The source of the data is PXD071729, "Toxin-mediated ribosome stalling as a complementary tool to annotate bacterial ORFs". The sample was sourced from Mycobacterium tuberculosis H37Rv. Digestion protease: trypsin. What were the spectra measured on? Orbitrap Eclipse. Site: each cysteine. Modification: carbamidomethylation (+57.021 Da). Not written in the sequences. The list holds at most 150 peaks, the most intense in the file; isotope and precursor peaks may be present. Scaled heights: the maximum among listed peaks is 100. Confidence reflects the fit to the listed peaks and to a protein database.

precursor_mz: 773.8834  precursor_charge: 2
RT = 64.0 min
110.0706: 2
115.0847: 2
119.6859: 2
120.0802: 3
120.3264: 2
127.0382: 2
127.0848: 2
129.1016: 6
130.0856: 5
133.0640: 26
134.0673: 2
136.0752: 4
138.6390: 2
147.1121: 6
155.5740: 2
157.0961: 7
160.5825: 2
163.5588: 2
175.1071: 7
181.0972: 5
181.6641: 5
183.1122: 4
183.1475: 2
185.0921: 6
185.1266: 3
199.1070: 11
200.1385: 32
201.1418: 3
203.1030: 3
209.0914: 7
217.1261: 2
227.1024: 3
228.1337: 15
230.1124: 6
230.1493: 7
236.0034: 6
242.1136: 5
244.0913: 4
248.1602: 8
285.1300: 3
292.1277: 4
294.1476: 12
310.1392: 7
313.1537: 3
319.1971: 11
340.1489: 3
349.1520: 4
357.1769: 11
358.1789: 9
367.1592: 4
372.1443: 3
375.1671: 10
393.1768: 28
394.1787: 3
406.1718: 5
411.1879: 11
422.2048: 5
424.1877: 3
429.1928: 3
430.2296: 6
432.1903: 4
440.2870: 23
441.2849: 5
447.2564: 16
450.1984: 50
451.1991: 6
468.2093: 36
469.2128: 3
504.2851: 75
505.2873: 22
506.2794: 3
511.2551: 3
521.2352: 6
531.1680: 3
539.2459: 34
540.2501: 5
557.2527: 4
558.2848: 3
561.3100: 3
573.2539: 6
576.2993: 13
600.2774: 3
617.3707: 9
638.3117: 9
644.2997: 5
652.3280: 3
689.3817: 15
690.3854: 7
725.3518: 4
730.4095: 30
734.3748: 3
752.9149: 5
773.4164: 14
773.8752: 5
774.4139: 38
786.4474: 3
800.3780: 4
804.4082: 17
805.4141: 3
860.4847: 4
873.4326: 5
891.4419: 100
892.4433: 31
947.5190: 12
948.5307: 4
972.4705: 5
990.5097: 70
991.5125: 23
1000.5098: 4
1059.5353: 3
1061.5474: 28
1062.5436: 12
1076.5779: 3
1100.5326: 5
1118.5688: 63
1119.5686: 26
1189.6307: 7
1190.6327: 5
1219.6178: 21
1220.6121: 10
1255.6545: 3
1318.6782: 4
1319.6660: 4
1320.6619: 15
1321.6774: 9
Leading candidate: EPTTGAVSDIEQATK (secure)
Formula: C64H107N17O27; Calculated mass: 1545.7522 Da; Precursor error: +0.0 ppm; Share of listed intensity explained: 51%; Bonds covered: 13 of 14; Protein's organism: Mycobacterium tuberculosis; Precursor neutral mass: 1545.752 Da
Matched peaks: 147.11 [y1]; 248.16 [y2]; 319.20 [y3]; 447.26 [y4]; 576.30 [y5]; 689.38 [y6]; 804.41 [y7]; 891.44 [y8]; 990.51 [y9]; 1061.55 [y10]; 1118.57 [y11]; 1219.62 [y12]; 1320.66 [y13]; 227.10 [b2]; 429.19 [b4]; 557.25 [b6]; 129.10 [y1-H2O]; 130.09 [y1-NH3]; 230.15 [y2-H2O]; 430.23 [y4-NH3]; 558.28 [y5-H2O]; 873.43 [y8-H2O]; 652.33 [y13-NH3++]; 209.09 [b2-H2O]; 310.14 [b3-H2O]; 411.19 [b4-H2O]; 468.21 [b5-H2O]; 539.25 [b6-H2O]; 638.31 [b7-H2O]; 725.35 [b8-H2O]; 199.11 [a2]; 175.11 [internal-TT-CO]; 185.09 [internal-TT-H2O]; 203.10 [internal-TT]; 230.11 [internal-TGA]; 469.21 [b5-H2O isotope]; 540.25 [b6-H2O isotope]; 690.39 [y6 isotope]; 805.41 [y7 isotope]; 892.44 [y8 isotope]; 991.51 [y9 isotope]; 1062.54 [y10 isotope]; 1119.57 [y11 isotope]; 1220.61 [y12 isotope]
Further peaks fit a co-eluting peptide: NIENQSSGVIPIM[Oxidation]K (2+), giving 228.13 [b2]; 294.15 [y2]; 357.18 [b3]; 504.29 [y4]; 617.37 [y5]; 860.48 [y8]; 947.52 [y9]; 1189.63 [y11]